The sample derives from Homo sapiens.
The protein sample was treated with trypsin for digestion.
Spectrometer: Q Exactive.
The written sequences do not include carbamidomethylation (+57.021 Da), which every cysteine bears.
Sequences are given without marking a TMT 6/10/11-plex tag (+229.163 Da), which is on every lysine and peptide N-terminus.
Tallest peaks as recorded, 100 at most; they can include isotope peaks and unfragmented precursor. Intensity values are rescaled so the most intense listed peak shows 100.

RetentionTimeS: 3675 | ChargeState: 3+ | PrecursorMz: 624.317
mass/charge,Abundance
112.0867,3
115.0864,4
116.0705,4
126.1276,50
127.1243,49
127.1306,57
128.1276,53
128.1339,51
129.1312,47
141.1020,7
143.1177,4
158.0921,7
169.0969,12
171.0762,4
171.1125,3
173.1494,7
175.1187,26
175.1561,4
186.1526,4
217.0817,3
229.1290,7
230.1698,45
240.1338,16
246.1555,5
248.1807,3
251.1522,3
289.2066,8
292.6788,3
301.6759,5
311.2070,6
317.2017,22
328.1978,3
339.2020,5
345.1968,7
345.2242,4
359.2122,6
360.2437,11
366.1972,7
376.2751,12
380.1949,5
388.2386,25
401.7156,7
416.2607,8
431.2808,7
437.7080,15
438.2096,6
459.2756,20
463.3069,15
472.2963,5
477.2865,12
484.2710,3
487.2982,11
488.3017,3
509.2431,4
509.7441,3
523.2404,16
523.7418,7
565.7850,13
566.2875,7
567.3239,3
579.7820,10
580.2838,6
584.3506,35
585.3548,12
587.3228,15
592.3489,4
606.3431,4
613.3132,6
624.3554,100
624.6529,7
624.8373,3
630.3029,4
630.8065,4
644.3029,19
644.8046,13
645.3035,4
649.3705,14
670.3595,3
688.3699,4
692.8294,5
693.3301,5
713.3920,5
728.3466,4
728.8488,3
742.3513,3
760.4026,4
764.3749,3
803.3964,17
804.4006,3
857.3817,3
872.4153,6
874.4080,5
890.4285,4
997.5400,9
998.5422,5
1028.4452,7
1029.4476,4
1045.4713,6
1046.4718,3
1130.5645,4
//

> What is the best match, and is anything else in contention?
DREEDGGGLEPAAVAR
Estimated confidence: 99%

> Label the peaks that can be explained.
112.0867: immonium R-NH3, 126.1276: reporter, 127.1243: reporter, 127.1306: reporter, 128.1276: reporter, 128.1339: reporter, 129.1312: reporter, 158.0921: y1-NH3, 175.1187: y1, 229.1290: y2-NH3, 230.1698: tag ion, 240.1338: internal PAA, 246.1555: y2, 251.1522: b2(2+), 292.6788: y6(2+), 317.2017: a1, 328.1978: y3-NH3, 339.2020: internal PAAV, 345.1968: b1, 345.2242: y3, 380.1949: b4(2+), 416.2607: y4, 437.7080: b5(2+), 438.2096: b5(2+) M+1, 484.2710: b2-NH3, 487.2982: y5, 488.3017: y5 M+1, 523.2404: b8(2+), 523.7418: b8(2+) M+1, 567.3239: y6-NH3, 579.7820: b9(2+), 580.2838: b9(2+) M+1, 584.3506: y6, 585.3548: y6 M+1, 613.3132: b3-NH3, 644.3029: b10(2+), 644.8046: b10(2+) M+1, 645.3035: b10(2+) M+2, 692.8294: b11(2+), 693.3301: b11(2+) M+1, 713.3920: y7, 728.3466: b12(2+), 728.8488: b12(2+) M+1, 742.3513: b4-NH3, 857.3817: b5-NH3, 874.4080: b5, 997.5400: y11, 998.5422: y11 M+1, 1028.4452: b8-NH3, 1029.4476: b8-NH3 M+1, 1045.4713: b8, 1046.4718: b8 M+1

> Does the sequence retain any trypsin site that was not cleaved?
Missed cleavage count: 1; located after R2.

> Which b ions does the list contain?
b1, b2, b4, b5, b8, b9, b10, b11 and b12.

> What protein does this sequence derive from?
Ribosomal RNA processing protein 36 homolog (RRP36, Q96EU6), residues 24 to 39.

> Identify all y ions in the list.
y1, y2, y3, y4, y5, y6, y7 and y11.